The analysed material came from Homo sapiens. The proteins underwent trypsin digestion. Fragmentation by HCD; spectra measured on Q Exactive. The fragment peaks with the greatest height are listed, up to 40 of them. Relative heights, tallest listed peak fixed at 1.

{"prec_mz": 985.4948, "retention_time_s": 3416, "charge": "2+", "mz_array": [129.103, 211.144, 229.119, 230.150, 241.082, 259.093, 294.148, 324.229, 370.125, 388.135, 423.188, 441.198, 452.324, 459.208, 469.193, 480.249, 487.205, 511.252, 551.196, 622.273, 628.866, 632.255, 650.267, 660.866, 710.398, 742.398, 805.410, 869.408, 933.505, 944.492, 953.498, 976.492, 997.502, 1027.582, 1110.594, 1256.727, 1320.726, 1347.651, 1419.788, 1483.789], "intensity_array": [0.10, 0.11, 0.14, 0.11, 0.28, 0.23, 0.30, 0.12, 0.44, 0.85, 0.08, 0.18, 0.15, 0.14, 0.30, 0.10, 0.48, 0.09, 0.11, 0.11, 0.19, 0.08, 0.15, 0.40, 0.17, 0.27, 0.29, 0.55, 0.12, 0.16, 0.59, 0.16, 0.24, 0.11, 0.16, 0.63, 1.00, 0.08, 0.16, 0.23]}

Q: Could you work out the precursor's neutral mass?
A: 1968.975 Da, obtained as 2 × (m/z − 1.00728).

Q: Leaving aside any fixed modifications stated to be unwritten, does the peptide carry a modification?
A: Yes, it is modified: oxidation on M15.

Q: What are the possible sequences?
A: EEEVYPLLKPYESVM[Oxidation]K
P(correct): 99%

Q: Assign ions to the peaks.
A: y1-H2O at 129.103, int PL at 211.144, int EV at 229.119, y2-CH4SO at 230.150, b2-H2O at 241.082, b2 at 259.093, y2 at 294.148, int PLL at 324.229, b3-H2O at 370.125, b3 at 388.135, int PLLK at 452.324, a4 at 459.208, b4-H2O at 469.193, y4 at 480.249, b4 at 487.205, a5 at 622.273, y11-CH4SO++ at 628.866, b5-H2O at 632.255, b5 at 650.267, y11++ at 660.866, y12-CH4SO++ at 710.398, y12++ at 742.398, y7-CH4SO at 805.410, y7 at 869.408, y8-CH4SO at 933.505, p-CH4SO++ at 953.498, p-H2O++ at 976.492, y8 at 997.502, y9 at 1110.594, y11-CH4SO at 1256.727, y11 at 1320.726, y12-CH4SO at 1419.788, y12 at 1483.789

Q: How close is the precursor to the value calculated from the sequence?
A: We calculate m/z 985.4950, so the error is -0.2 ppm.

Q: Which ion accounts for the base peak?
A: The ion observed at m/z 1320.726 is y11. It represents the last 11 residues (PLLKPYESVMK), charge 1+.

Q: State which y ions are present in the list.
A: y2, y4, y7, y8, y9, y11 and y12.

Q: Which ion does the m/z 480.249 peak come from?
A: m/z 480.249 is labelled y4, which refers to the last 4 residues (SVMK), charge 1+.